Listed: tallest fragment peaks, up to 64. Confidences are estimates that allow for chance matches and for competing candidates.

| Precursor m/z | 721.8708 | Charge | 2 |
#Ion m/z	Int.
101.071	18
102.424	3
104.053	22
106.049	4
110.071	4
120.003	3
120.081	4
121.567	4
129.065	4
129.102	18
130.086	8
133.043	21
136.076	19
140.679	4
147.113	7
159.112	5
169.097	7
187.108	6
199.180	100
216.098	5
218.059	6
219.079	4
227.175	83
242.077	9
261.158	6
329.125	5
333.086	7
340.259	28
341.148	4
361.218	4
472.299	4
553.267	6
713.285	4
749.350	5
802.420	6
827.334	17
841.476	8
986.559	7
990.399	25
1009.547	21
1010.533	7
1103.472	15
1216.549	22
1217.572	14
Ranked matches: {"IILIYNC(cam)YQDK": "99%"}
Chemical formula: C66H103N15O19S
Matched intensity: 67%
Bonds covered: 7 of 10
Precursor neutral mass: 1441.727 Da
Stretches of unproven order: Y8-D10
Peak labels: 101.071: imm. Q | 129.102: y1-H2O | 130.086: y1-NH3 | 133.043: imm. C(cam) | 136.076: imm. Y | 147.113: y1 | 199.180: a2 | 227.175: b2 | 340.259: b3 | 553.267: y4 | 713.285: y5 | 827.334: y6 | 990.399: y7 | 1103.472: y8 | 1216.549: y9

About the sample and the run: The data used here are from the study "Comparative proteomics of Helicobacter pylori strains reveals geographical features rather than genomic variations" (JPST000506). enzyme=trypsin.